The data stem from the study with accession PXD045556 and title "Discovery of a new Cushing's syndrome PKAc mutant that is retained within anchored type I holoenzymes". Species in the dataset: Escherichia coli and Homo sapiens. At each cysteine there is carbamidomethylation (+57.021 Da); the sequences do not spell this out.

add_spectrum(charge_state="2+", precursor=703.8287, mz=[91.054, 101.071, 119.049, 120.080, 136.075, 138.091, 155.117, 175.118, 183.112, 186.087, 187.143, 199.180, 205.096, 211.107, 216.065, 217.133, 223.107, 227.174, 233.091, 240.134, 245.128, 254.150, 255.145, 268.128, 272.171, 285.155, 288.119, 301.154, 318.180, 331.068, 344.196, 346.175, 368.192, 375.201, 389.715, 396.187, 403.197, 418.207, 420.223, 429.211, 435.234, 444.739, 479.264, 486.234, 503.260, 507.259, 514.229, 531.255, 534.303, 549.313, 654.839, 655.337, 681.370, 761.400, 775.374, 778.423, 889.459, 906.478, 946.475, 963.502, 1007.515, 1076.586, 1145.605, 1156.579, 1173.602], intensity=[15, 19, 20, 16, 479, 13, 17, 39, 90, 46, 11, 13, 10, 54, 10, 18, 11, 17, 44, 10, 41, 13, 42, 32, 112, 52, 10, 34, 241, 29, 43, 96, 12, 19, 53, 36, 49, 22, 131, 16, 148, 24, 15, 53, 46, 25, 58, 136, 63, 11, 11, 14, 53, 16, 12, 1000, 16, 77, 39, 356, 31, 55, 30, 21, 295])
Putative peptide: YS[+79.9663]IGQPFVYPR (confidence 0.99)
Mods: phosphorylation on S2; Chemical formula: C64H92N15O19P; Monoisotopic mass: 1405.6432 Da; Precursor error: -0.2 ppm; Bonds covered: 9 of 10; Order not fixed by the main ion series: Y1-S2
Fragment annotation:
Imm-Q	101.071
Imm-F	120.080
Imm-Y	136.075
y1	175.118
internal-GQ	186.087
internal-PF-CO	217.133
b2-H3PO4	233.091
internal-PF	245.128
y2-NH3	255.145
y2	272.171
b2	331.068
internal-PFV	344.196
b3-H3PO4	346.175
y6^2	389.715
b4-H3PO4	403.197
y3-NH3	418.207
y3	435.234
internal-PFVY	507.259
b5-H3PO4	531.255
y4	534.303
precursor-H3PO4^2	654.839
precursor-H3PO4^2 iso1	655.337
y5	681.370
y6-NH3	761.400
b7-H3PO4	775.374
y6	778.423
y7-NH3	889.459
y7	906.478
y8-NH3	946.475
y8	963.502
y9	1076.586
y10-H3PO4	1145.605